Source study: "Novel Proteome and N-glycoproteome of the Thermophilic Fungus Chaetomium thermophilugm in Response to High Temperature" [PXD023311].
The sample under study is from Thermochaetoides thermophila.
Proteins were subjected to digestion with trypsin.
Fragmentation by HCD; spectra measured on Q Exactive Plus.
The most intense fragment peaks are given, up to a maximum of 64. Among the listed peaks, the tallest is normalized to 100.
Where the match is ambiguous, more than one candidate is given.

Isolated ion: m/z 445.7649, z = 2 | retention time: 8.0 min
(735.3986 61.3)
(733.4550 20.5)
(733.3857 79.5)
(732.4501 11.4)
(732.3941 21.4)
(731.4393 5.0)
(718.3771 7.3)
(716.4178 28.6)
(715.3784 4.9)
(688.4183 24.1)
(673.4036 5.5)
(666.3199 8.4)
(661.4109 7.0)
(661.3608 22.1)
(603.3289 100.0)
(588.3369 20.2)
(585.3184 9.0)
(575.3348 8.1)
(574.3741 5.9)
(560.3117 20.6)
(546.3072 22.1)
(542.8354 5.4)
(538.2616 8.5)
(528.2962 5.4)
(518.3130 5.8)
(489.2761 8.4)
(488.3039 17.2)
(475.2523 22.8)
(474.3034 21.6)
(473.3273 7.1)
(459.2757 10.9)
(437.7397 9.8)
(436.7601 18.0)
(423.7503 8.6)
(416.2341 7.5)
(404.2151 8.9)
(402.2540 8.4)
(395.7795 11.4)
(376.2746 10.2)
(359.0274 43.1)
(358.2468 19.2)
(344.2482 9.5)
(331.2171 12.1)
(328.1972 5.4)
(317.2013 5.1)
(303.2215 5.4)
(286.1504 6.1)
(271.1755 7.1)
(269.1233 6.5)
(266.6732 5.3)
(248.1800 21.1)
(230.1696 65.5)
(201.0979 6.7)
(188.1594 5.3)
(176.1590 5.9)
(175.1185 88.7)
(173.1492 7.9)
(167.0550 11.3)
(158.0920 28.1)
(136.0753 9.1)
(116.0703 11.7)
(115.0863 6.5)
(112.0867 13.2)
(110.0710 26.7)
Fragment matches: 112.0867 [R-NH3 immonium], 158.0920 [y1-NH3], 175.1185 [y1], 230.1696 [whole tag], 271.1755 [y2-NH3], 303.2215 [a1], 328.1972 [y3-NH3], 331.2171 [b1], 402.2540 [b2], 436.7601 [precursor-H2O²⁺], 459.2757 [b3], 489.2761 [y5], 518.3130 [a4], 528.2962 [b4-H2O], 546.3072 [b4], 560.3117 [y6], 575.3348 [a5], 585.3184 [b5-H2O], 603.3289 [b5], 688.4183 [a6], 716.4178 [b6]
Candidate: [TMT6plex]-TAGSGLR - 99%
Molecular formula: C34[13C]4H68N11[15N]O12 | Calculated monoisotopic mass: 889.5184 Da | Precursor error: -3.6 ppm | Intensity explained: 44% | Backbone bonds with an ion: 6 of 6 | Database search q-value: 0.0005 | Neutral mass: 889.515 Da | Order taken from the database: none